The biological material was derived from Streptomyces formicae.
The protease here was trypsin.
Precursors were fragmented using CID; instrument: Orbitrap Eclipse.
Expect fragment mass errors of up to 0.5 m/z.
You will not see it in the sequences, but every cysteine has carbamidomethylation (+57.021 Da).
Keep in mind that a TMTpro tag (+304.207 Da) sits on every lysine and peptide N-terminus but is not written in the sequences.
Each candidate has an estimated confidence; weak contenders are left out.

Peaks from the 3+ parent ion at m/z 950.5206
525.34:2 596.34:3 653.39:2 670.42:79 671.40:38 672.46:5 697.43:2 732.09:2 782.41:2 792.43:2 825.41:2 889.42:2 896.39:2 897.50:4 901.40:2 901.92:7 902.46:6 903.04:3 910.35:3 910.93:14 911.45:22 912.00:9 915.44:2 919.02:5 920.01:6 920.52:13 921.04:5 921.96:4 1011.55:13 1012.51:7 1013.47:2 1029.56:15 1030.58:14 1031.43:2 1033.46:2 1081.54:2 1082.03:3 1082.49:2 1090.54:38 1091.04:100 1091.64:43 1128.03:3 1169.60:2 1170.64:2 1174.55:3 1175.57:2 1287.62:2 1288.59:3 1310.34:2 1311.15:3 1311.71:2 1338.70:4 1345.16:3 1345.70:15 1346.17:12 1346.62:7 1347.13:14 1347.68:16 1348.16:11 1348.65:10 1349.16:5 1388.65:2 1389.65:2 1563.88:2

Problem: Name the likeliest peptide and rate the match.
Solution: GYATGAADYLTKPFDPWVLR
Reliability: almost certain, 99%

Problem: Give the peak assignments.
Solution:
ion	m/z
b15^2	1091.04
y5	670.42
y5 M+1	671.40
y8	1029.56
b12^2	910.93
y12^2	920.52
b8	1011.55
b9	1174.55
b3	596.34
b4	697.43
y5-17	653.39
b7	896.39
b11	1388.65
b9 M+1	1175.57
b10	1287.62
b2	525.34
b11 M+1	1389.65

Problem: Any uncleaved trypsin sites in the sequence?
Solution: No site was missed.